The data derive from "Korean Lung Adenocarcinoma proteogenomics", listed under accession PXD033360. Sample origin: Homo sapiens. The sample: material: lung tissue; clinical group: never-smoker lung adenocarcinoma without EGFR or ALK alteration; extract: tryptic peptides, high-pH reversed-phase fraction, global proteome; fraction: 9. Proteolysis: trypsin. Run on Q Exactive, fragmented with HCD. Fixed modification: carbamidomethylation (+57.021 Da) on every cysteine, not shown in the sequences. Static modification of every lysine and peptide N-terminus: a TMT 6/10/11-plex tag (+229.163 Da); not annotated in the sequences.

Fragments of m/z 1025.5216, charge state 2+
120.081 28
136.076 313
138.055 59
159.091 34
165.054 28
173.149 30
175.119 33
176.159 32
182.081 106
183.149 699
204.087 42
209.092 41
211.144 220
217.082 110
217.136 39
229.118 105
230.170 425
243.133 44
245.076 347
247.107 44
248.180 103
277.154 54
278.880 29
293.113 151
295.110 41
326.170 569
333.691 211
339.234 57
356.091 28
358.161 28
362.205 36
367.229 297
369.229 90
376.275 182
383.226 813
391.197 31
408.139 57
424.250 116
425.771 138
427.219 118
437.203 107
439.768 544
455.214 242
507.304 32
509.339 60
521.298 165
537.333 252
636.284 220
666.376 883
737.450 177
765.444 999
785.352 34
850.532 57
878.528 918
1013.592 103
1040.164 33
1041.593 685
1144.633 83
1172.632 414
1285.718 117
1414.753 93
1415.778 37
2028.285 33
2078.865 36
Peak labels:
182.08,y1 +Y
636.28,y5
367.23,b1 +H
424.25,b2 +G
537.33,b3 +L
666.38,b4 +E
765.44,b5 +V
878.53,b6 +I
1041.59,b7 +Y
521.30,b7^2
1172.63,b8 +M
1285.72,b9 +I
1414.75,b10 +E
293.11,y2-H2O
408.14,y3-H2O
339.23,a1
509.34,a3
737.45,a5
850.53,a6
1013.59,a7
1144.63,a8
183.15,PI-CO internal
211.14,PI internal
217.08,DE-CO internal
229.12,EV internal
243.13,LE internal
245.08,DE internal
277.15,IY internal
295.11,YM internal
326.17,PID internal
358.16,IDE internal
455.21,EPID internal
136.08,imm Y
230.17,cleaved tag
Peptide call: HGLEVIYMIEPIDEY
Estimated probability: 99%
PTMs: only the fixed ones; Formula: C92[13C]4H145N18[15N]O28S; Theoretical neutral mass: 2049.0332 Da; Mass error: -2.2 ppm; Explained intensity: 75%; Bonds covered: 11 of 14; Protein: Heat shock protein HSP 90-alpha (HSP90AA1, P07900); Protein positions: 514-528; Species: Homo sapiens; Precursor neutral mass: 2049.029 Da